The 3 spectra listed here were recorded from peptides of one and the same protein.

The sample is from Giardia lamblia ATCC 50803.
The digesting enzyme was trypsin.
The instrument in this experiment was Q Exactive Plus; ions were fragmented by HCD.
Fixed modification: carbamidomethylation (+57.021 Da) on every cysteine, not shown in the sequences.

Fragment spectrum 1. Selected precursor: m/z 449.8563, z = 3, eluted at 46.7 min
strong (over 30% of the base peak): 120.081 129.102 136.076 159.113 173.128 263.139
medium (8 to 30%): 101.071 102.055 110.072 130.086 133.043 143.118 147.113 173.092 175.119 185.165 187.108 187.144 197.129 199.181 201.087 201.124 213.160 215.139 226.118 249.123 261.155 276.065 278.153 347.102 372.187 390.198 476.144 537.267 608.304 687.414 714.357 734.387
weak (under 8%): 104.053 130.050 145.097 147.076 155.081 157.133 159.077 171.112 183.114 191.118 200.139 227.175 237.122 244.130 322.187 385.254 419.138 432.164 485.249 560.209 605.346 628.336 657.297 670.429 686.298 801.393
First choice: CDAEYTAFENK (confidence 0.99)
Assignments: 102.055 [E immonium]; 120.081 [F immonium]; 129.102 [y1-H2O]; 130.086 [y1-NH3]; 133.043 [a1]; 136.076 [Y immonium]; 147.113 [y1]; 244.130 [y2-NH3]; 261.155 [y2]; 276.065 [b2]; 347.102 [b3]; 372.187 [y3-H2O]; 390.198 [y3]; 476.144 [b4]; 537.267 [y4]; 608.304 [y5]

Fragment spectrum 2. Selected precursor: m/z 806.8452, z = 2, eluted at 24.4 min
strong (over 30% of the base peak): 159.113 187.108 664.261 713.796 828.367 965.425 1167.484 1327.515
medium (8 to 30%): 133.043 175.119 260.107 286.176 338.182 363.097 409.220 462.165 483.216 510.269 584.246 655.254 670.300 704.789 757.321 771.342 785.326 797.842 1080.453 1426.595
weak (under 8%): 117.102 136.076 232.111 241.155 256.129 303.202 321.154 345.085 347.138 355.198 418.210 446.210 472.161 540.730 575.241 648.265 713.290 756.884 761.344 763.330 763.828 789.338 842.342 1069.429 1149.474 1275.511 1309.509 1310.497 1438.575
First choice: SVVCSDHGTCTAYR (confidence 0.99)
Assignments: 133.043 [C(cam) immonium]; 136.076 [Y immonium]; 159.113 [a2]; 175.119 [y1]; 187.108 [b2]; 232.111 [int. VC-CO]; 260.107 [int. VC]; 286.176 [b3]; 321.154 [y2-NH3]; 338.182 [y2]; 345.085 [int. CSD-H2O]; 347.138 [int. VCS]; 363.097 [int. CSD]; 409.220 [y3]; 418.210 [a4]; 446.210 [b4]; 462.165 [int. VCSD]; 483.216 [y8++]; 510.269 [y4]; 540.730 [y9++]; 575.241 [y10-H2O++]; 584.246 [y10++]; 648.265 [b6]; 655.254 [y11-H2O++]; 664.261 [y11++]; 670.300 [y5]; 704.789 [y12-H2O++]; 713.796 [y12++]; 763.330 [y13++]; 763.828 [y13++ isotope]; 771.342 [y6]; 785.326 [b7]; 797.842 [parent-H2O++]; 828.367 [y7]; 842.342 [b8]; 965.425 [y8]; 1080.453 [y9]; 1149.474 [y10-H2O]; 1167.484 [y10]; 1275.511 [b12]; 1309.509 [y11-H2O]; 1310.497 [y11-NH3]; 1327.515 [y11]; 1426.595 [y12]; 1438.575 [b13]

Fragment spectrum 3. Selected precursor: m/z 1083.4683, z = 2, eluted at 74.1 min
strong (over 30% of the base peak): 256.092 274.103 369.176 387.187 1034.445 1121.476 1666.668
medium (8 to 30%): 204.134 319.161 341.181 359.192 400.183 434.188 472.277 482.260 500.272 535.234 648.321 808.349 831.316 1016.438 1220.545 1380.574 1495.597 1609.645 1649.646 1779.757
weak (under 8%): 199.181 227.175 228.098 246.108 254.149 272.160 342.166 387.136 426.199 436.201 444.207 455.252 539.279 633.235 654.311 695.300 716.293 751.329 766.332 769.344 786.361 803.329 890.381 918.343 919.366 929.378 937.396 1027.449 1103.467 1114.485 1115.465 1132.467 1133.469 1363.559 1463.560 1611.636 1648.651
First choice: DGTLIGNDCVSPECLTDDGK (confidence 0.99)
Assignments: 199.181 [int. LI-CO]; 204.134 [y2]; 227.175 [int. LI]; 246.108 [a3]; 254.149 [int. GTL-H2O]; 256.092 [b3-H2O]; 272.160 [int. GTL]; 274.103 [b3]; 319.161 [y3]; 359.192 [a4]; 369.176 [b4-H2O]; 387.187 [b4]; 400.183 [int. IGND]; 434.188 [y4]; 472.277 [a5]; 482.260 [b5-H2O]; 500.272 [b5]; 535.234 [y5]; 539.279 [b6-H2O]; 648.321 [y6]; 654.311 [b7-NH3]; 716.293 [int. PECLTD]; 786.361 [b8]; 808.349 [y7]; 890.381 [y16++]; 937.396 [y8]; 1016.438 [y9-H2O]; 1027.449 [b10-H2O]; 1034.445 [y9]; 1103.467 [y10-H2O]; 1114.485 [b11-H2O]; 1115.465 [b11-NH3]; 1121.476 [y10]; 1220.545 [y11]; 1363.559 [y12-NH3]; 1380.574 [y12]; 1495.597 [y13]; 1609.645 [y14]; 1648.651 [y15-H2O]; 1649.646 [y15-NH3]; 1666.668 [y15]; 1779.757 [y16]

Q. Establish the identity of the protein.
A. Tenascin-like protein (GL50803_0095162, A8BZA2, Giardia intestinalis).

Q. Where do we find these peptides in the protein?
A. CDAEYTAFENK (327-337), SVVCSDHGTCTAYR (409-422), DGTLIGNDCVSPECLTDDGK (539-558).

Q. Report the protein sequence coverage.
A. 45/572 residues (8%).